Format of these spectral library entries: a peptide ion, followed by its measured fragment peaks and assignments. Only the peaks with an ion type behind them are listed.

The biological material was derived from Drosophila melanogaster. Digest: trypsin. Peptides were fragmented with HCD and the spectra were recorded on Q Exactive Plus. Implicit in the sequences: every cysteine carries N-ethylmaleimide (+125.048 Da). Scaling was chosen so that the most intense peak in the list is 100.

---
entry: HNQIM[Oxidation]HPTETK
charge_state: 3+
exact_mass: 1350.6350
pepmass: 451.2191
ions:
  - [101.108, 4, "imm K"]
  - [110.072, 100, "imm H"]
  - [129.102, 37, "y1-H2O"]
  - [130.086, 15, "y1-NH3"]
  - [147.113, 20, "y1"]
  - [230.150, 4, "y2-H2O"]
  - [247.130, 7, "b4^2+"]
  - [248.160, 26, "y2"]
  - [252.109, 10, "b2"]
  - [288.155, 14, "y5^2+"]
  - [356.193, 5, "internal-NQI"]
  - [362.157, 4, "b3-H2O"]
  - [380.168, 8, "b3"]
  - [389.177, 6, "b6^2+"]
  - [429.886, 48, "p-CH4SO^3+"]
  - [465.258, 5, "a4"]
  - [478.251, 5, "y4"]
  - [488.226, 6, "b8^2+"]
  - [493.251, 10, "b4"]
  - [543.743, 7, "b9-H2O^2+"]
  - [552.748, 9, "b9^2+"]
  - [575.304, 29, "y5"]
  - [640.288, 11, "b5"]
  - [712.369, 5, "y6"]
  - [713.352, 6, "b6-CH4SO"]
  - [777.346, 8, "b6"]
  - [795.397, 4, "y7-CH4SO"]
Probability correct: 99%

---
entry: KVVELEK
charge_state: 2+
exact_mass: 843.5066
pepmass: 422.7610
ions:
  - [72.082, 58, "imm V"]
  - [84.045, 10, "imm E-H2O"]
  - [84.081, 89, "imm K-NH3"]
  - [86.097, 42, "imm L/I"]
  - [101.108, 6, "a1"]
  - [102.055, 14, "imm E"]
  - [129.102, 100, "y1-H2O"]
  - [130.086, 23, "y1-NH3"]
  - [147.113, 62, "y1"]
  - [211.144, 6, "b2-NH3"]
  - [258.145, 7, "y2-H2O"]
  - [276.155, 12, "y2"]
  - [328.187, 4, "internal-VVE"]
  - [389.239, 5, "y3"]
  - [414.247, 43, "p-NH3^2+"]
  - [617.351, 25, "y5"]
  - [716.419, 20, "y6"]
Probability correct: 98%